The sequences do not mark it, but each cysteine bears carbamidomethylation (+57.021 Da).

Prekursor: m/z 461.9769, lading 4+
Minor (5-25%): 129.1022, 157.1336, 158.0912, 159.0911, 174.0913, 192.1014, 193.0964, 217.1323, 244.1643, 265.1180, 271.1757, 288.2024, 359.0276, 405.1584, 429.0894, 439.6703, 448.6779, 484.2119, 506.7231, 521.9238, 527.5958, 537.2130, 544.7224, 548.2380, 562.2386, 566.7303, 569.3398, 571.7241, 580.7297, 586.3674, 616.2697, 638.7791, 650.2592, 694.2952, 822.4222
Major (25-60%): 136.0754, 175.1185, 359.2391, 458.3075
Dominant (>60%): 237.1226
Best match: TYPFNPSVESVQVALR and a calcium ion in place of two protons (+37.947 Da), position not fixed by the fragments
Match confidence: uncertain
Observed mass: 1843.878 Da
Matched peaks:
136.0754  Imm-Y
158.0912  y(1)-NH3
175.1185  y(1)
237.1226  a(2)
265.1180  b(2)
271.1757  y(2)-NH3
288.2024  y(2)
359.2391  y(3)
458.3075  y(4)
569.3398  y(5)-NH3
586.3674  y(5)

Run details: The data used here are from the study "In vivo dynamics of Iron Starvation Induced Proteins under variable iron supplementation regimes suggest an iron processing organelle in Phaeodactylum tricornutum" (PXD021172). Biological source: Phaeodactylum tricornutum. Experimental condition: material: cells. The proteins had been digested by trypsin. Run on Q Exactive Plus.